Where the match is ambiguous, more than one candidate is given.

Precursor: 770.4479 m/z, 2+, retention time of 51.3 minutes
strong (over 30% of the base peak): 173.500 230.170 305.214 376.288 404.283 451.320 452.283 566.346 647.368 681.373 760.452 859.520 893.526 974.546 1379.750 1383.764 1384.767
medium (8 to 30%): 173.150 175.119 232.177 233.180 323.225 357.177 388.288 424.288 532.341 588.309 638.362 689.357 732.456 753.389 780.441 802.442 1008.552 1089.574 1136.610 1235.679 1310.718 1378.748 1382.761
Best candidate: [TMTpro]-VQDLVDDK[TMTpro]
P(correct): 0.99
Lower-ranked matches: n/a
Monoisotopic mass: 1538.8801 Da
Error: +0.7 ppm
Share of listed intensity explained: 62%
Protein: NPR2-like, GATOR1 complex subunit (Nprl2, A0A8I5Y165)
Residues: 251-258
Organism: Rattus norvegicus
Order not fixed by the main ion series: none
Matched peaks:
451.320	y1
647.368	b3
404.283	b1
305.214	tag ion
566.346	y2
760.452	b4
376.288	a1
681.373	y3
859.520	b5
974.546	b6
893.526	y5
532.341	b2
780.441	y4
1089.574	b7
1136.610	y7
1008.552	y6
732.456	a4
357.177	internal-QDL

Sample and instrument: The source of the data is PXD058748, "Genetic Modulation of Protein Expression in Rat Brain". The sample is from Rattus norvegicus. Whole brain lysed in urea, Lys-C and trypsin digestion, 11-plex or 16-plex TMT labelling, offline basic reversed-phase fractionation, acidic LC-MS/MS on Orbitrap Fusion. Experimental condition: material: whole brain. The digestion used trypsin. Fragmentation was carried out by HCD, with Orbitrap Fusion as the instrument.